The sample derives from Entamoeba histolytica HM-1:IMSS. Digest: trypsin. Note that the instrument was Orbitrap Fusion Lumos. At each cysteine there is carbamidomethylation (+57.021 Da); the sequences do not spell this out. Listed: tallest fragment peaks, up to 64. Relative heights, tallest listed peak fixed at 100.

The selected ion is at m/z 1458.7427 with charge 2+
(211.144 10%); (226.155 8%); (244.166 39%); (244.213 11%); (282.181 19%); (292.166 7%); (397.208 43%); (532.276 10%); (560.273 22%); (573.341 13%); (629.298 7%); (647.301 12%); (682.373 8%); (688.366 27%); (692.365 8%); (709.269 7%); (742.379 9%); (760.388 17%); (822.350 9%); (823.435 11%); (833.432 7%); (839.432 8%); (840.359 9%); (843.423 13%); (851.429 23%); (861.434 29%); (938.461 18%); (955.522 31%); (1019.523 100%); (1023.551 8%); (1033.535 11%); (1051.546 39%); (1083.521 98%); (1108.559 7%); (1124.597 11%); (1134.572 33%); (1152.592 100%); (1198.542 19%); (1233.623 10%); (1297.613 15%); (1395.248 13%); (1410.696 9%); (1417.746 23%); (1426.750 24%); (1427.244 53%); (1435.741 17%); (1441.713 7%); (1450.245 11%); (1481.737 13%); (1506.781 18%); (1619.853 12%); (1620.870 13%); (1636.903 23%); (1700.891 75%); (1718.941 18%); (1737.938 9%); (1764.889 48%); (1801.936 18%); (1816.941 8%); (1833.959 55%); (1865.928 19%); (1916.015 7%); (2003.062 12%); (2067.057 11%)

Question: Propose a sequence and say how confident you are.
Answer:
- KYPLADYSLTPSVAIVDPM(ox)FTM(ox)SLPK (99%)

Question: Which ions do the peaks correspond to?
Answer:
244.166: y2
692.365: y6
839.432: y7
1083.521: y9
1198.542: y10
1297.613: y11
1410.696: y12
1481.737: y13
1764.889: y16
1865.928: y17
1033.535: y19(2+)
292.166: b2
573.341: b5
688.366: b6
851.429: b7
938.461: b8
1051.546: b9
1152.592: b10
1435.741: b13
1506.781: b14
1619.853: b15
1718.941: b16
1833.959: b17
226.155: y2-H2O
1019.523: y9-CH4SO
1233.623: y11-CH4SO
1700.891: y16-CH4SO
1801.936: y17-CH4SO
1134.572: b10-H2O
1417.746: b13-H2O
1816.941: b17-NH3
823.435: a7
1023.551: a9
1124.597: a10
1426.750: precursor-CH4SO(2+)
211.144: internal-PL
282.181: internal-PLA
397.208: internal-PLAD
560.273: internal-PLADY
647.301: internal-PLADYS
1427.244: precursor-CH4SO(2+) 13C
1620.870: b15 13C

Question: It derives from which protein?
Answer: Aldehyde-alcohol dehydrogenase 2 (ADH2, Q24803), residues 629 to 654; it is shared, with other genes numbering 2.

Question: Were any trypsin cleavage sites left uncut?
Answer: Number missed: 1, directly after K1.